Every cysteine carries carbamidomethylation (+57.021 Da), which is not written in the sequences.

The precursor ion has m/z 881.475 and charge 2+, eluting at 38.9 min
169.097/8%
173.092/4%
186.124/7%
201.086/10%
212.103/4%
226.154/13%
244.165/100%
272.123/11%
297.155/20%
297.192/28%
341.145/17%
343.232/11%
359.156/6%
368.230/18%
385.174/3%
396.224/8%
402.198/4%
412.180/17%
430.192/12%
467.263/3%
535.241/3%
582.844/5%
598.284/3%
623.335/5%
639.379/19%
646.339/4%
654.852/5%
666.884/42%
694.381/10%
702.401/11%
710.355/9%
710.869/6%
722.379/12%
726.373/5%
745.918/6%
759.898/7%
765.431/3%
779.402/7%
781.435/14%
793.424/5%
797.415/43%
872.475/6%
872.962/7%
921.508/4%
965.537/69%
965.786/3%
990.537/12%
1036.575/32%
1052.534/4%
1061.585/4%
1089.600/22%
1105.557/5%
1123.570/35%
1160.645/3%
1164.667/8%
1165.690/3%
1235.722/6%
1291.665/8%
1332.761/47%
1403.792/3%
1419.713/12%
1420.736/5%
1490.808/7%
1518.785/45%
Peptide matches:
1) AEASAPAKAPASAPAQVPK: 99%
Formula: C77H128N22O25 | Monoisotopic mass: 1760.9421 Da | Backbone bonds with an ion: 12 of 18 | Order not shown by the fragments: A1-E2, P6-A7, P10-S12, P14-A15, P18-K19
Peak assignments: 244.165 is y2; 965.537 is y10; 1332.761 is y14; 1518.785 is b17; 797.415 is b9; 666.884 is y14 2+; 1123.570 is b13; 1036.575 is y11; 297.192 is int PAK; 297.155 is int PAQ; 639.379 is y6; 368.230 is int APAK; 341.145 is b4-H2O; 412.180 is b5-H2O; 781.435 is y17 2+; 226.154 is y2-H2O; 430.192 is b5; 1419.713 is b16; 272.123 is b3; 343.232 is y3; 702.401 is y15 2+; 201.086 is b2; 710.355 is b16 2+; 396.224 is int PAQV; 1164.667 is y12; 1291.665 is b15; 169.097 is int AP; 759.898 is b17 2+; 779.402 is b9-H2O; 872.962 is precursor-NH3 2+; 359.156 is b4; 872.475 is precursor-H2O 2+; 745.918 is y16 2+; 726.373 is b8; 582.844 is y12 2+; 1105.557 is b13-H2O; 173.092 is a2; 646.339 is b15 2+; 1052.534 is b12; 402.198 is a5; 598.284 is b7; 1403.792 is y15

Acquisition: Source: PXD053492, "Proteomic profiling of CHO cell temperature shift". The sample analysed here came from Cricetulus griseus. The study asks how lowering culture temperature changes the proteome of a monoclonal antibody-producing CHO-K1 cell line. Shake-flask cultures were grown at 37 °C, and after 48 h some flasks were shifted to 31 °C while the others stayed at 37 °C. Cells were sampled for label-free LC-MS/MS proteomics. Sample details: strain: CHO-K1 (monoclonal antibody producing); material: cells; medium: SFM-II; treatment: 37 °C (no shift). The peptides come from proteins digested with trypsin. Instrument and fragmentation method: Orbitrap Eclipse, HCD.